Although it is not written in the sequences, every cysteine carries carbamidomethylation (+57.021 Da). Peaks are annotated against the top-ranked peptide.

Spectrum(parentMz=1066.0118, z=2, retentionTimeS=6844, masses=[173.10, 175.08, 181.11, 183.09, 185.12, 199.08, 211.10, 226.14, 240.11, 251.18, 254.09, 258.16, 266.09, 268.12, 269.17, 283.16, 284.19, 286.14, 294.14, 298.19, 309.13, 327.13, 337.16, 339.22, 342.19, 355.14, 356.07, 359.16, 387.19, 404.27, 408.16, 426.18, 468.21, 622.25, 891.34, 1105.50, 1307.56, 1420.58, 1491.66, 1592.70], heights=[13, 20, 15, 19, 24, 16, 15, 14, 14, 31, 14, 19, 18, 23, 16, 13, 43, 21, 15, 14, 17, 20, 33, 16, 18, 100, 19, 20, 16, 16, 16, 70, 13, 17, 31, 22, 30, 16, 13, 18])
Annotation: 404.27 [y3 +TRK], 891.34 [y7], 1105.50 [y9 +VD], 1307.56 [y11 +SD], 1420.58 [y12 +L], 1491.66 [y13 +A], 1592.70 [y14 +T], 183.09 [b2 +[-17.0265]-QA], 284.19 [b3 +T], 355.14 [b4 +A], 426.18 [b5 +A], 286.14 [y2-NH3], 387.19 [y3-NH3], 266.09 [b3-H2O], 337.16 [b4-H2O], 408.16 [b5-H2O], 622.25 [b7-H2O], 327.13 [a4], 356.07 [b4+i]
Peptide: [-17.0265]-QATAALTALSDVDNDEETRK
Match probability: 0.99
Could also be: none found
Molecular formula: C87H143N25O37 | Error: +0.6 ppm | Matched intensity: 60% | Bond coverage: 11 of 19 | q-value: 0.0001 | Taxon: Escherichia coli

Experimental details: Taxon: Escherichia coli. Recorded for this sample: material: cells. enzyme=trypsin. Note that the instrument was Orbitrap Fusion Lumos. Expect fragment mass errors of up to 0.5 m/z.